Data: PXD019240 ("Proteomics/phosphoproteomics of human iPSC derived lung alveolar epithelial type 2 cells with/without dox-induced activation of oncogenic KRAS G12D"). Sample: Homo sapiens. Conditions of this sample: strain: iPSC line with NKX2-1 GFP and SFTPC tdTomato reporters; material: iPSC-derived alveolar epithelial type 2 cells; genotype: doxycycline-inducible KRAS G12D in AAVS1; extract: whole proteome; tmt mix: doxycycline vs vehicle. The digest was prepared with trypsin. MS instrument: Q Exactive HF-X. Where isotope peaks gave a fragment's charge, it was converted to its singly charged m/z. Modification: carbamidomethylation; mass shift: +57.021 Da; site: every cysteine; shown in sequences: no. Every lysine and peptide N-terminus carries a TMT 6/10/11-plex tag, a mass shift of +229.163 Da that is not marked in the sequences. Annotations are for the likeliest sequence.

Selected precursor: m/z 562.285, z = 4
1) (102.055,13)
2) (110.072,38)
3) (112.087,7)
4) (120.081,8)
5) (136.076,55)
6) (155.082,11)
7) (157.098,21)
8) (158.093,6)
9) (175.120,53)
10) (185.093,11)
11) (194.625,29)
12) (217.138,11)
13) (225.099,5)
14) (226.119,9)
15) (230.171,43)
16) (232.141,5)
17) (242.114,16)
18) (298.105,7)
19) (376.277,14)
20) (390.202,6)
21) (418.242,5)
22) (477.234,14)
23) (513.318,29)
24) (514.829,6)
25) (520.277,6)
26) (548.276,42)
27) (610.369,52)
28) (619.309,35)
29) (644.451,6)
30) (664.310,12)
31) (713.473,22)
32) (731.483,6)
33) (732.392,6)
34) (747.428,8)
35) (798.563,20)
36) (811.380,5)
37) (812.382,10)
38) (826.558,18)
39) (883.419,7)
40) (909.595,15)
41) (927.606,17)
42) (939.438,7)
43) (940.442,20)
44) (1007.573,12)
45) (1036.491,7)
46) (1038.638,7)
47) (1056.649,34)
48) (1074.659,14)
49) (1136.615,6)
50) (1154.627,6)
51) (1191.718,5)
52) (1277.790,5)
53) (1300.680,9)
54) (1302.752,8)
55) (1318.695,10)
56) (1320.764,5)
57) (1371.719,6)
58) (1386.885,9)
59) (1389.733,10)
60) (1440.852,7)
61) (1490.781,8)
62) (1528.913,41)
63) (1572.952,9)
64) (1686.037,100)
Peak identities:
mz,ion
175.120,y1 +R
513.318,y4 +PLQ
610.369,y5 +P
747.428,y6 +H
390.202,b1 +C
477.234,b2 +S
548.276,b3 +A
619.309,b4 +A
732.392,b5 +L
158.093,y1-NH3
520.277,a3
102.055,E immonium
110.072,H immonium
112.087,R-NH3 immonium
230.171,tag ion
Peptide call: CSAALADEDHSLHPPLQR
How sure: 99%
Modified residues: only the fixed ones
Elemental formula: C92[13C]4H153N28[15N]O31S
Calculated mass: 2245.1113 Da
Explained intensity: 34%
Bonds covered: 9 of 17
Taxon: Homo sapiens
Observed mass: 2245.111 Da
Order not fixed by the main ion series: A6-L12, P15-Q17